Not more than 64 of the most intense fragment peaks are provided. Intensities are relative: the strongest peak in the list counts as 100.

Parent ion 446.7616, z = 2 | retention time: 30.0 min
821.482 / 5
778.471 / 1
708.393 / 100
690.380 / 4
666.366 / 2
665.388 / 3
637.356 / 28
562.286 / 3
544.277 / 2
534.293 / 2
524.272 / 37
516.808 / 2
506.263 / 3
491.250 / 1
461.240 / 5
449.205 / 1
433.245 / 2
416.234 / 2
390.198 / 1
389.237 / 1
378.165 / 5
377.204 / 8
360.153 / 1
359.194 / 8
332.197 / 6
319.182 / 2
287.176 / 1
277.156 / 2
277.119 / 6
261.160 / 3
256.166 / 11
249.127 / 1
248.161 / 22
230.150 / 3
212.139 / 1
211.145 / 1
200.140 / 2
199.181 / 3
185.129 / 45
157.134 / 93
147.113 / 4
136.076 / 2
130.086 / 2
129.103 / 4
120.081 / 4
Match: ALAIFETK
Conf.: high
Molecular formula: C42H69N9O12 | Calculated monoisotopic mass: 891.5066 Da | Error: +2.3 ppm | Matched intensity: 92% | Bond coverage: 7 of 7 | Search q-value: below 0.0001 | From protein: Endothelin-converting enzyme 1 (Celly_1578, F0RA58) | Measured neutral mass: 891.509 Da
Ion assignments: imm(F) 120.081, y_1-18 129.103, y_1-17 130.086, y_1 147.113, a_2 157.134, b_2 185.129, y_2-18 230.150, y_2 248.161, b_3 256.166, int IF 261.160, int FE 277.119, y_5^2+ 319.182, int AIF 332.197, y_3-18 359.194, int FET-18 360.153, y_3 377.204, int FET 378.165, int AIFE 461.240, int IFET 491.250, y_4-18 506.263, y_4 524.272, y_5 637.356, y_6-18 690.380, y_6 708.393, y_7 821.482

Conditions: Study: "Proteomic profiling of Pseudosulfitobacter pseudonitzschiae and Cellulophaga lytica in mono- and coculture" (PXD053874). The study covers Cellulophaga lytica and Pseudosulfitobacter pseudonitzschiae. Experimental condition: material: cells from agar colonies; medium: RMAR agar (1.2% agar). The enzyme used for digestion was trypsin. Precursors were fragmented using HCD; instrument: Orbitrap Exploris 480.